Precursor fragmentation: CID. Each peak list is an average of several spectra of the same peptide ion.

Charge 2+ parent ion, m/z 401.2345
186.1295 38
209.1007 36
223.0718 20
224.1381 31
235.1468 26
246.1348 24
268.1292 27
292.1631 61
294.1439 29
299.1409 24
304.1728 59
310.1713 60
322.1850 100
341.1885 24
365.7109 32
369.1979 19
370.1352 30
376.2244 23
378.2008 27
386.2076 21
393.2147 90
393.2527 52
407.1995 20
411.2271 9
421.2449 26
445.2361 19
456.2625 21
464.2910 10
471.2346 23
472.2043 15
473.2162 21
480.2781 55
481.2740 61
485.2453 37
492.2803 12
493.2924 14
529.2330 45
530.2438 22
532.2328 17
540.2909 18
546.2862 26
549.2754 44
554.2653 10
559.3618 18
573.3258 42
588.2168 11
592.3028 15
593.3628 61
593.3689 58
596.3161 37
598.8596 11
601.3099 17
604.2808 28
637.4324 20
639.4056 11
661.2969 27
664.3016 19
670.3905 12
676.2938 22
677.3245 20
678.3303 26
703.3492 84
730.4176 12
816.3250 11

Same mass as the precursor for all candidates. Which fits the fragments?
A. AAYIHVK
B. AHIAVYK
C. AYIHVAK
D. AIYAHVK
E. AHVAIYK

Choice B (AHIAVYK). Totals of matched b and y ions: 2 for A, 9 for B, 3 for C, 2 for D and 6 for E.

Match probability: 0.98
Fragment assignments:
ion	m/z
y2 +YK	310.1713
y4 +AV	480.2781
y5 +I	593.3628
y6 +H	730.4176
y6^2	365.7109
b2 +AH	209.1007
b3 +I	322.1850
b4 +A	393.2147
b5 +V	492.2803
y2-18	292.1631
b3-18	304.1728
a5	464.2910
internal HIAV	421.2449